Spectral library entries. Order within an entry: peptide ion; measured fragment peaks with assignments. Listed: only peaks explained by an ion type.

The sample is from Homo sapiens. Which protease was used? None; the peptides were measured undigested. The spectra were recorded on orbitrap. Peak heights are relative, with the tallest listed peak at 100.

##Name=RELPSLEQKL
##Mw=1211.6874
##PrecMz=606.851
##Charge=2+
m/z,intensidade,atribuição
132.102,4,y1
201.124,3,int(SL)
240.100,3,int(EQ-H2O)
243.135,4,int(EL)
243.171,5,y2-NH3
257.161,3,int(QK)
258.109,2,int(EQ)
260.198,17,y2
269.125,3,b2-NH3
286.152,5,b2
370.246,4,y3-H2O
399.236,11,b3
427.219,3,int(ELPS)
555.326,5,a5
565.310,9,b5-H2O
583.322,30,b5
597.847,3,precursor-H2O^2+
668.411,37,a6
678.397,3,b6-H2O
679.381,3,b6-NH3
696.406,42,b6
797.454,55,a7
808.421,6,b7-NH3
825.449,100,b7
925.512,44,a8
935.498,2,b8-H2O
936.483,6,b8-NH3
953.508,48,b8
1081.602,4,b9
//
Confidence: 99%

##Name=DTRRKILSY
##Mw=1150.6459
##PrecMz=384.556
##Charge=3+
m/z,intensidade,atribuição
136.076,100,imm Y
182.082,44,y1
189.088,2,a2
251.103,2,y2-H2O
265.147,2,b4^2+
269.114,11,y2
529.285,4,b4
542.354,12,int(TRRK)
640.358,7,b5-NH3
657.380,28,b5
742.470,31,a6
752.453,11,b6-H2O
753.441,4,b6-NH3
770.471,3,b6
855.555,89,a7
883.549,16,b7
942.586,53,a8
952.571,34,b8-H2O
970.582,20,b8
//
Confidence: 99%